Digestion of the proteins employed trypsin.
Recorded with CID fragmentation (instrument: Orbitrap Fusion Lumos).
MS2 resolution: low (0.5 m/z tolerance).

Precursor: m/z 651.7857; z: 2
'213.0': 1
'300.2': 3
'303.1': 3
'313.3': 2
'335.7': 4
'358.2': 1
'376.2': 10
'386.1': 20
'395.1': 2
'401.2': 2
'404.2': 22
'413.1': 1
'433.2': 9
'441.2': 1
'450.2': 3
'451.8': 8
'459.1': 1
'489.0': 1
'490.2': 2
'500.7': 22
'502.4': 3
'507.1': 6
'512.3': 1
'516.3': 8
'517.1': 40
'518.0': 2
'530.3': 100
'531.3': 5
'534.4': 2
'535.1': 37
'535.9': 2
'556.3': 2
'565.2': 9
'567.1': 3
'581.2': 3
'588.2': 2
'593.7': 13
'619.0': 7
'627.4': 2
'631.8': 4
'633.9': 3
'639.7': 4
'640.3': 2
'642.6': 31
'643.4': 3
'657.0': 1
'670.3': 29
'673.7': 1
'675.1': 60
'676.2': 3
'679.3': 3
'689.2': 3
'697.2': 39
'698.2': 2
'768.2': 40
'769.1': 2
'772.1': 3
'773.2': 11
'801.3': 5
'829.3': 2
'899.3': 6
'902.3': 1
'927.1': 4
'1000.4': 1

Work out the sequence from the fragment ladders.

With a charge of 2+, the precursor at m/z 651.7857 amounts to 1301.557 Da as a neutral molecule.

Series: y; read from: C-terminus; start: water plus a proton (19.018):
y1 376.2: +357.2 = K(+229.16)
y2 433.2: +57.0 = G
y3 530.3: +97.1 = P
y ion 697.2: +166.9 = a stretch of undetermined residues
y ion 768.2: +71.0 = A
Taking the last y ion from MH+ leaves 534.4 = a stretch of undetermined residues

Series: b; read from: N-terminus; start: a proton (1.007):
b ion 303.1: +302.1 = a stretch of undetermined residues
b ion 404.2: +101.1 = T
b ion 535.1: +130.9 = M
b ion 773.2: +238.1 = a mass that would fit H + T
b ion 927.1: +153.9 = a mass that would fit G + P
Taking water and the last b ion from MH+ leaves 357.5 = K(+229.16)

The steps fix {302.1}TMA{166.9}PGK[+229.1629], where a mass stands for residues that they leave open.

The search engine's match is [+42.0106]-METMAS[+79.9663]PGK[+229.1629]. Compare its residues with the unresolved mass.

[+42.0106]-ME accounts for the 302.1 gap (calc. 302.094).
S[+79.9663] accounts for the 166.9 gap (calc. 166.998).
Total: 1301.560 Da calculated, 1301.557 Da from the precursor.

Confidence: 99%
Ions assigned:
mz,ion
300.2,y4-98^2
303.1,b2
335.7,y5-98^2
376.2,y1
386.1,b3-18
401.2,y6-98^2
404.2,b3
433.2,y2
450.2,y6^2
451.8,y7-98^2
500.7,y7^2
507.1,a4
516.3,y8-98^2
517.1,b4-18
518.0,b4-18 iso1
530.3,y3
531.3,y3 iso1
535.1,b4
535.9,b4 iso1
565.2,y8^2
642.6,prec-18^2
670.3,y5-98
675.1,b6-98
676.2,b6-98 iso1
679.3,y4-18
697.2,y4
698.2,y4 iso1
768.2,y5
769.1,y5 iso1
773.2,b6
801.3,y6-98
829.3,b8-98
902.3,y7-98
927.1,b8